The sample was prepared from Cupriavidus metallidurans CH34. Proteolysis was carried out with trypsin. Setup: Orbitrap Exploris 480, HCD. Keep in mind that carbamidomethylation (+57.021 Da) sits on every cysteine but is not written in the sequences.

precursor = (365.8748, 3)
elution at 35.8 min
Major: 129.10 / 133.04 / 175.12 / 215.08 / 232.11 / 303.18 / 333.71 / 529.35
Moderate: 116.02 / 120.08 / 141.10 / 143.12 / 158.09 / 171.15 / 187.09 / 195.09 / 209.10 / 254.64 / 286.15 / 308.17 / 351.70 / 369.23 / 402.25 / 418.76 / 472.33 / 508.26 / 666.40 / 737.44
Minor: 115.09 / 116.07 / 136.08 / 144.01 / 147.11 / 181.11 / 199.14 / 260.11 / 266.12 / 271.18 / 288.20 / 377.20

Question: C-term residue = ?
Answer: Arginine (R)

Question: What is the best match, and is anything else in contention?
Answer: CVVAHGAILR
Match confidence: very high

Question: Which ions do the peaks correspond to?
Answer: a(1) at 133.04, y(1)-17 at 158.09, internal VV-28 at 171.15, y(1) at 175.12, internal AH-28 at 181.11, internal HG at 195.09, internal VV at 199.14, internal AH at 209.10, a(2) at 232.11, b(2) at 260.11, y(2)-17 at 271.18, y(2) at 288.20, internal VAH at 308.17, y(6)^2+ at 333.71, y(7)^2+ at 369.23, y(8)^2+ at 418.76, y(4) at 472.33, y(5) at 529.35, y(6) at 666.40, y(7) at 737.44

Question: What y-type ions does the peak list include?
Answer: y1, y2, y4, y5, y6, y7 and y8.